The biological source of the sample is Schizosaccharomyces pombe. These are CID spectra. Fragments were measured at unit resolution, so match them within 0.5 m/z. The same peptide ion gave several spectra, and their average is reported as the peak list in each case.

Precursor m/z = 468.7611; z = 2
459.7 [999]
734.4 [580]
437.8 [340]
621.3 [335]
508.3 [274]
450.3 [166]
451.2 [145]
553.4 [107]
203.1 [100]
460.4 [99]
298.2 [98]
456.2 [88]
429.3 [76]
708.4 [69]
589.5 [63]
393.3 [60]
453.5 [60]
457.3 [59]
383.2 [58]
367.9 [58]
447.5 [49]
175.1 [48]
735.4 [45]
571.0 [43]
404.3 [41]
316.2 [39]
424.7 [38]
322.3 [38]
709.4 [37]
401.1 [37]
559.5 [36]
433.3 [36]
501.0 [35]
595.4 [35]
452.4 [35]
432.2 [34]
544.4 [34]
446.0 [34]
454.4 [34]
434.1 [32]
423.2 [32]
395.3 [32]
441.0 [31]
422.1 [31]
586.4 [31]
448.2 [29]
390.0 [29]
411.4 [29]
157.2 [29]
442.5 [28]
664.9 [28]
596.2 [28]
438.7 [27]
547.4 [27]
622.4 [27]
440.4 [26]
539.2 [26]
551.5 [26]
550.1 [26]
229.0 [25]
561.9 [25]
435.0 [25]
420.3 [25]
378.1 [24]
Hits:
1. TTLLDAFR	0.99
Modified residues: none
Elemental formula: C42H69N11O13
Matched intensity: 51%
Backbone bonds with an ion: 5 of 7
From protein: Translation initiation factor IF-2, mitochondrial (SPBC1271.15c, O59683)
Location: 185-192
Order taken from the database: F7-R8
Annotated peaks:
203.1  b2
298.2  b3-H2O
316.2  b3
322.3  y2
393.3  y3
429.3  b4
459.7  prec-H2O^2
508.3  y4
621.3  y5
622.4  y5 M+1
734.4  y6
735.4  y6 M+1